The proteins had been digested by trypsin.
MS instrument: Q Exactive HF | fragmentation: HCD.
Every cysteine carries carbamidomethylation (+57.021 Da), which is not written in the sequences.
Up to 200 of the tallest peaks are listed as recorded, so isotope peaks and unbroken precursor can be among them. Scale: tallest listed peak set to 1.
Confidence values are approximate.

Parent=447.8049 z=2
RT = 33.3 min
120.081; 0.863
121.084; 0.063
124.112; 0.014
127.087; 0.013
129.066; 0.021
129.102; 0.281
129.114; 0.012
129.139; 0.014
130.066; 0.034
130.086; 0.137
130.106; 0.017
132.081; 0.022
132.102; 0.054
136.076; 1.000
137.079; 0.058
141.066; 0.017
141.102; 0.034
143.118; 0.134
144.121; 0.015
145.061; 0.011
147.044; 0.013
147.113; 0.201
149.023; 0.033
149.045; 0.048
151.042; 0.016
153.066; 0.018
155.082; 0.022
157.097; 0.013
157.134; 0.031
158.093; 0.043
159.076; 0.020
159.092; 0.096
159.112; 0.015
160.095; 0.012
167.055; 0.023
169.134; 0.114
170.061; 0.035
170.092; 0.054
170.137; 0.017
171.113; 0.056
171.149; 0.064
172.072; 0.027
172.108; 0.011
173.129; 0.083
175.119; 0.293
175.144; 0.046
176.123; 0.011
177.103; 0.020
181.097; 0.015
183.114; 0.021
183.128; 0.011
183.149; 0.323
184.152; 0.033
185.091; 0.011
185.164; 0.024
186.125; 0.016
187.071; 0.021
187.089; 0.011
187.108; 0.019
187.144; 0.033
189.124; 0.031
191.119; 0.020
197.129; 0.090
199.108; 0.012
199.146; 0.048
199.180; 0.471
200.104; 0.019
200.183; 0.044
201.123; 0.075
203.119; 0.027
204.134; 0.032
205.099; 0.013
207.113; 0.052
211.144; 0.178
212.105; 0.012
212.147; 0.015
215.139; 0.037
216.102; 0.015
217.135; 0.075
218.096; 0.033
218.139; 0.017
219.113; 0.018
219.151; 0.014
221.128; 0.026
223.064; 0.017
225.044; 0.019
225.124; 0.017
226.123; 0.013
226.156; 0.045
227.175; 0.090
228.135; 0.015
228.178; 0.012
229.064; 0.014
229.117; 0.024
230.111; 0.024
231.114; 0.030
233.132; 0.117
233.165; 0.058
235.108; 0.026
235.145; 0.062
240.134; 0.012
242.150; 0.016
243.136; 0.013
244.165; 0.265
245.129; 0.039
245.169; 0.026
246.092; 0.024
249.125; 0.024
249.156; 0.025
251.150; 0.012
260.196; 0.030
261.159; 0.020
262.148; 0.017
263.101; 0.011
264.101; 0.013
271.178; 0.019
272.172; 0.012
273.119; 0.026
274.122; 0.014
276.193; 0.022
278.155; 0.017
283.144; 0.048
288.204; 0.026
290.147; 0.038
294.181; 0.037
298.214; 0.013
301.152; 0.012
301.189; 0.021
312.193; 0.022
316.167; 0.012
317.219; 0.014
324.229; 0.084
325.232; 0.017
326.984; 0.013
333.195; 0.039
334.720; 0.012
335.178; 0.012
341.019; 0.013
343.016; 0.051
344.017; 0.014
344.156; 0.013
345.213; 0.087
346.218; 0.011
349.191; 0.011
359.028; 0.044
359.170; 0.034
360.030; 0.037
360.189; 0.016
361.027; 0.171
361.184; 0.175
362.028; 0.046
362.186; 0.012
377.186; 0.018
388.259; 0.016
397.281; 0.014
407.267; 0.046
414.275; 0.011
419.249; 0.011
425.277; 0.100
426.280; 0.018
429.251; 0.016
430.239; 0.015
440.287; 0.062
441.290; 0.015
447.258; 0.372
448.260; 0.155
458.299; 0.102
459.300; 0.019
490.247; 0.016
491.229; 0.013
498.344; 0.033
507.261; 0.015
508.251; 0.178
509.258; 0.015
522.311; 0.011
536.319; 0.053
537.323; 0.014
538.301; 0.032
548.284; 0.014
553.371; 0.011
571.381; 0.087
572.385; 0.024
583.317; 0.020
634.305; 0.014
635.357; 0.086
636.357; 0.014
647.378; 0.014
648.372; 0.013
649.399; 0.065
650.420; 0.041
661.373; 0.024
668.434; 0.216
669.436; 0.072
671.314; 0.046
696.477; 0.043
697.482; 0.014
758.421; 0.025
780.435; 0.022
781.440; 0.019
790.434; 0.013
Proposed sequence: LLPIITPK, very high, 99%
Modifications: none | Calculated monoisotopic mass: 893.5950 Da | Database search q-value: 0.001 | Measured neutral mass: 893.595 Da
Ion assignments: 147.113 is y1 | 244.165 is y2 | 345.213 is y3 | 458.299 is y4 | 571.381 is y5 | 668.434 is y6 | 334.720 is y6(2+) | 227.175 is b2 | 324.229 is b3 | 129.102 is y1-H2O | 130.086 is y1-NH3 | 226.156 is y2-H2O | 440.287 is y4-H2O | 553.371 is y5-H2O | 650.420 is y6-H2O | 199.180 is a2 | 294.181 is internal-ITP-H2O | 312.193 is internal-ITP | 425.277 is internal-PIIT | 200.183 is a2+i | 228.178 is b2+i | 245.169 is y2+i | 325.232 is b3+i | 346.218 is y3+i | 426.280 is internal-PIIT+i | 441.290 is y4-H2O+i | 459.300 is y4+i | 572.385 is y5+i | 669.436 is y6+i